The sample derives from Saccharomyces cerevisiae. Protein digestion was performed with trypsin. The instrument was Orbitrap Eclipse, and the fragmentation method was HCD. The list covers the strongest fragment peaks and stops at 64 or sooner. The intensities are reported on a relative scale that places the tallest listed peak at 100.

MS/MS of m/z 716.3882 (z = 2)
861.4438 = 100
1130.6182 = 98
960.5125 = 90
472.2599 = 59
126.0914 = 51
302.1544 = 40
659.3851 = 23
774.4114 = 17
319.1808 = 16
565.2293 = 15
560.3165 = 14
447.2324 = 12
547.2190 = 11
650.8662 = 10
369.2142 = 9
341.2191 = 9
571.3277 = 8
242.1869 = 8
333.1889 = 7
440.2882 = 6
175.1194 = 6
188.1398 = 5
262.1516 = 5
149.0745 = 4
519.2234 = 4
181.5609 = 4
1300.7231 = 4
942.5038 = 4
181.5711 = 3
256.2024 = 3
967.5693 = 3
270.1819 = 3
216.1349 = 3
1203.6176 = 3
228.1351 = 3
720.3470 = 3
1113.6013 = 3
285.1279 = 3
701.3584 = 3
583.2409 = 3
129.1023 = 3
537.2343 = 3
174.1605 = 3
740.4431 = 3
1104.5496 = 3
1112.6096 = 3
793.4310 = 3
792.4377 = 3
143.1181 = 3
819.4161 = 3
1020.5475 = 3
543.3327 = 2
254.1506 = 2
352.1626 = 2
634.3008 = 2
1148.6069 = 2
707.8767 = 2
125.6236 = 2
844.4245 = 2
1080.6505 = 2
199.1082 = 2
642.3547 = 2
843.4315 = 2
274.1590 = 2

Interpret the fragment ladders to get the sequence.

From precursor m/z 716.3882 and charge 2+, the neutral mass comes to 1430.762 Da.

y series, read from the C-terminus, starting from water plus a proton (19.018):
y1 175.1194: +156.1016 = R
y2 262.1516: +87.0322 = S
y3 333.1889: +71.0373 = A
y4 447.2324: +114.0435 = N
y5 560.3165: +113.0841 = L/I
y6 659.3851: +99.0686 = V
y7 774.4114: +115.0263 = D
y8 861.4438: +87.0324 = S
y9 960.5125: +99.0687 = V
y? 1130.6182: +170.1057 = a gap that fits A + V, or G + L/I (order open)
y? 1300.7231: +170.1049 = a gap that fits A + V, or G + L/I (order open)
Intact peptide (MH+) less the final y ion: 131.05 = M

Here is the b series, read from the N-terminus and starting from a proton (1.007):
b? 302.1544: +301.1471 = an unresolved gap
b? 472.2599: +170.1055 = a gap that fits A + V, or G + L/I (order open)
b? 571.3277: +99.0678 = V

So far the sequence reads M(170.1049 Da)(170.1055 Da)VSDVLNASR, with masses in place of the unread parts. Each L may be isoleucine.

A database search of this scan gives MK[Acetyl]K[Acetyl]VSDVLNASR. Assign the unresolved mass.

170.1049 = K[Acetyl] (calculated 170.106)
170.1055 = K[Acetyl] (calculated 170.106)
Peptide mass: 1430.755 Da (calculated).

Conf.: strong
Assignments: 175.12 is y1, 262.15 is y2, 333.19 is y3, 447.23 is y4, 560.32 is y5, 659.39 is y6, 774.41 is y7, 861.44 is y8, 960.51 is y9, 1130.62 is y10, 1300.72 is y11, 650.87 is y11(2+), 302.15 is b2, 472.26 is b3, 571.33 is b4, 642.35 is y6-NH3, 843.43 is y8-H2O, 844.42 is y8-NH3, 942.50 is y9-H2O, 1112.61 is y10-H2O, 1113.60 is y10-NH3, 285.13 is b2-NH3, 274.16 is a2, 543.33 is a4, 707.88 is parent-NH3(2+), 228.14 is internal LN, 242.19 is internal K[Acetyl]V-CO, 270.18 is internal K[Acetyl]V, 341.22 is internal K[Acetyl]K[Acetyl], 440.29 is internal K[Acetyl]K[Acetyl]V, 126.09 is immonium K(ac)-NH3, 143.12 is immonium K(ac)